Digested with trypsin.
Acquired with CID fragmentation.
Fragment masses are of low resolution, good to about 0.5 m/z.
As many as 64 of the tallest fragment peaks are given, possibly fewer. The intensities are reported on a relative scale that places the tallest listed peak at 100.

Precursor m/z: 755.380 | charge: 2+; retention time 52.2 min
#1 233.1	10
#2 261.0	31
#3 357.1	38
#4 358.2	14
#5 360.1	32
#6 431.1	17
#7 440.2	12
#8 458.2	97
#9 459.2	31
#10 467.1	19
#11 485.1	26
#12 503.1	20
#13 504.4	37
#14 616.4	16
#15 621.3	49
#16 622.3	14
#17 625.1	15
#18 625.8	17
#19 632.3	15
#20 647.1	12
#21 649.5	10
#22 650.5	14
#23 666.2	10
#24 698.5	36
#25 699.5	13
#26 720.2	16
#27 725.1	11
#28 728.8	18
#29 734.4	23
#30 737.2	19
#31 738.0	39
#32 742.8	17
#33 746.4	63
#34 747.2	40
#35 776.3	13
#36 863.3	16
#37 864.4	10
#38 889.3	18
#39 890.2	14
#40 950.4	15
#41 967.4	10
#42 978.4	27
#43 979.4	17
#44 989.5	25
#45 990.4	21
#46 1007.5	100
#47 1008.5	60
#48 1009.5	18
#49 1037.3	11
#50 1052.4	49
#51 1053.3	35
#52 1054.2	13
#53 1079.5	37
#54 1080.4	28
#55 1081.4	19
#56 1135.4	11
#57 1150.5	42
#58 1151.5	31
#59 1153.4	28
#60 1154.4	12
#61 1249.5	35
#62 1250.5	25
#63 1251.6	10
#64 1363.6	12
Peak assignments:
- y3 +PIK, 357.1
- y4 +T, 458.2
- y5 +Y, 621.3
- y6 +I, 734.4
- y7 +E, 863.3
- y8 +D, 978.4
- y9 +T, 1079.5
- y10 +A, 1150.5
- y11 +V, 1249.5
- b2 +ME, 261.0
- b3 +V, 360.1
- b4 +A, 431.1
- b6 +TD, 647.1
- b7 +E, 776.3
- b8 +I, 889.3
- b9 +Y, 1052.4
- b10 +T, 1153.4
- b12 +PI, 1363.6
- y4-18, 440.2
- b10-18, 1135.4
- a2, 233.1
- precursor-18(2+), 746.4
- y4 13C, 459.2
- y5 13C, 622.3
- y7 13C, 864.4
- y8 13C, 979.4
- b9 13C, 1053.3
- y9 13C, 1080.4
- y10 13C, 1151.5
- b10 13C, 1154.4
Call: MEVATDEIYTPIK
Certainty: 0.85
Close rivals: MEVATDELYTPIK [0.10]
Modifications: none
Calculated mass: 1508.7432 Da
Matched intensity: 53%
Bond coverage: 10 of 12
Observed mass: 1508.745 Da